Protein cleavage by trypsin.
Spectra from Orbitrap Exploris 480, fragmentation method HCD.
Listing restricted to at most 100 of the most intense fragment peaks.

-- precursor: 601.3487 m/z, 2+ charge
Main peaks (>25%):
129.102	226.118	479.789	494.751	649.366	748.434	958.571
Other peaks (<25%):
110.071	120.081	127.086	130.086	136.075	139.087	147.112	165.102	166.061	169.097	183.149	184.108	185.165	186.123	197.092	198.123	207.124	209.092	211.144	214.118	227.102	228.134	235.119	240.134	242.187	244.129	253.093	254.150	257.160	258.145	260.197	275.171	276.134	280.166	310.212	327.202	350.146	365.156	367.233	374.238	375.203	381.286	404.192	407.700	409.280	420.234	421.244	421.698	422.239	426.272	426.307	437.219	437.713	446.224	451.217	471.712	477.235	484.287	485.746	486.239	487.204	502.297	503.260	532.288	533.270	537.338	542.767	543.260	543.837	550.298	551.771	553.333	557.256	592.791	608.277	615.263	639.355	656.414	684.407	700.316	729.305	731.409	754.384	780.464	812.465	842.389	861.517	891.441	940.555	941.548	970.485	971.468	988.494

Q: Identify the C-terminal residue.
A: That is lysine (K).

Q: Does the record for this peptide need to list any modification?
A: Yes, specifically deamidation on N1.

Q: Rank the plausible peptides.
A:
1. N(+0.98)KPLVVQFQK, very strong, 98%

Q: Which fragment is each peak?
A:
147.11,y1
275.17,y2
422.24,y3
550.30,y4
649.37,y5
748.43,y6
861.52,y7
958.57,y8
479.79,y8^2
543.84,y9^2
244.13,b2
553.33,b5
780.46,b7
129.10,y1-18
130.09,y1-17
257.16,y2-18
258.15,y2-17
532.29,y4-18
533.27,y4-17
731.41,y6-17
941.55,y8-17
226.12,b2-18
227.10,b2-17
310.21,internal-PLV
327.20,internal-VVQ
375.20,internal-VQF
404.19,internal-QFQ
409.28,internal-PLVV
503.26,internal-VQFQ
537.34,internal-PLVVQ
684.41,internal-PLVVQF
120.08,immonium F